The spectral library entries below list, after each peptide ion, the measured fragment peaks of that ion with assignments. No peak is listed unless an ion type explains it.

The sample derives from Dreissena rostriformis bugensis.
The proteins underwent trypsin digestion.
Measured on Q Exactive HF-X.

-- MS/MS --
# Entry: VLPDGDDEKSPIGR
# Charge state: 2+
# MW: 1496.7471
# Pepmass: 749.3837
# m/z;int;assignment
102.0553;2;Imm-E
175.1192;11;y1
183.1492;7;internal LP-CO
185.0930;3;internal SP
185.1651;22;a2
211.1445;4;internal LP
213.0870;9;internal PD
213.1604;7;b2
232.1414;4;y2
385.1356;6;internal PDGD
442.2788;13;y4
500.1608;6;internal PDGDD
529.3091;14;y5
537.2654;23;y10^2
594.7776;9;y11^2
634.2977;11;y12-H2O^2
643.3045;100;y12^2
657.4057;10;y6
699.8475;8;y13^2
786.4512;12;y7
901.4757;8;y8
1016.5007;2;y9
1073.5273;12;y10
1170.5525;2;y11-H2O
1188.5543;9;y11
1285.6041;28;y12
Confidence: 99%

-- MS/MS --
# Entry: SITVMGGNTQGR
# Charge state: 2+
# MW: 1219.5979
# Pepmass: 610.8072
# m/z;int;assignment
101.0715;5;Imm-Q
104.0531;4;Imm-M
158.0935;3;y1-NH3
173.1287;83;a2
175.1213;7;y1
183.1129;4;b2-H2O
197.1283;3;internal IT-H2O
201.1238;45;b2
215.1390;2;internal IT
232.1409;4;y2
284.1607;47;b3-H2O
302.1714;26;b3
332.1637;2;internal TVM
343.1701;2;y3-NH3
360.1322;2;internal MGGN
360.1990;3;y3
373.2459;2;a4
383.2294;20;b4-H2O
401.2381;3;b4
410.6918;4;y8^2
461.2466;5;y4
575.2883;5;y5
602.2993;3;prec-NH3^2
615.2882;2;y6-NH3
632.3096;18;y6
672.3055;4;y7-NH3
689.3323;87;y7
803.3439;5;y8-NH3
820.3724;100;y8
919.4431;23;y9
1002.4829;3;y10-H2O
1003.4514;1;y10-NH3
1020.4895;34;y10
Confidence: 99%

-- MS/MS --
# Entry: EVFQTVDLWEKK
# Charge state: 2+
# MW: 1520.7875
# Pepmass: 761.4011
# m/z;int;assignment
101.0715;15;Imm-Q
102.0552;7;a1
120.0809;100;Imm-F
129.1022;61;y1-H2O
130.0866;17;y1-NH3
147.1125;32;y1
159.0919;10;Imm-W
201.1233;92;a2
211.1079;15;b2-H2O
229.1179;52;b2
275.2076;27;y2
276.1346;42;internal FQ
358.1759;8;b3-H2O
359.1712;8;internal FQT-H2O
376.1861;7;b3
377.1838;9;internal FQT
404.2509;17;y3
564.8023;9;y9-H2O^2
565.3000;26;y9-NH3^2
590.3292;21;y4
647.3444;12;y10^2
647.8425;15;y10^2 isotope
703.4147;26;y5
818.4393;31;y6
917.5114;29;y7
1018.5538;63;y8
1129.5922;19;y9-NH3
1146.6213;18;y9
1275.6780;8;y10-H2O
1293.6838;19;y10
Confidence: 99%

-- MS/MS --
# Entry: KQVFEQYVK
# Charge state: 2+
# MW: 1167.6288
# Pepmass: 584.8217
# m/z;int;assignment
101.0714;36;Imm-Q
102.0554;33;Imm-E
120.0810;21;Imm-F
129.1024;100;y1-H2O
130.0867;22;y1-NH3
136.0758;58;Imm-Y
147.1129;41;y1
239.1503;7;b2-H2O
240.1344;11;b2-NH3
246.1815;6;y2
409.2449;6;y3
760.3882;10;b6
813.4116;14;y6
912.4808;17;y7
1023.5240;6;y8-NH3
1040.5367;6;y8
Confidence: 99%

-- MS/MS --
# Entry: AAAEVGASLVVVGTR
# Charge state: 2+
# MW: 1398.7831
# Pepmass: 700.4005
# m/z;int;assignment
102.0555;5;Imm-E
115.0869;6;a2
129.1025;23;internal VG-CO
143.0816;21;b2
157.0967;3;internal VG
159.0784;3;internal AS
173.0922;5;internal AE-CO
173.1283;7;internal SL-CO
175.1192;18;y1
183.1132;5;internal SL-H2O
186.1240;5;a3
201.0876;21;internal AE
201.1230;13;internal SL
214.1197;27;b3
229.1189;7;internal EV
258.1476;3;internal VGT
272.1245;9;internal AAE
300.1562;9;internal AEV
315.1669;9;a4
333.1896;9;y3
343.1613;28;b4
371.1913;5;internal AAEV
432.2587;8;y4
499.2508;3;b6
639.3066;3;b8-H2O
657.3159;3;b8
743.4803;10;y7
830.5111;26;y8
901.5497;18;y9
958.5694;100;y10
1057.6367;35;y11
1186.6718;6;y12
1257.7260;3;y13
Confidence: 99%

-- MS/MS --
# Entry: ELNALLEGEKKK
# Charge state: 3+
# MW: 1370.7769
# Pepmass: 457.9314
# m/z;int;assignment
102.0554;13;a1
129.1024;100;y1-H2O
130.0867;12;y1-NH3
147.1129;18;y1
215.1392;41;a2
225.1237;9;b2-H2O
243.1341;22;b2
275.2081;6;y2
339.1662;16;b3-H2O
403.3021;4;y3
416.2514;10;y7^2
472.7940;5;y8^2
556.8200;5;y10-NH3^2
589.3621;16;y5
700.4029;7;y6-H2O
701.3818;5;y6-NH3
718.4127;18;y6
831.4919;19;y7
944.5762;5;y8
Confidence: 99%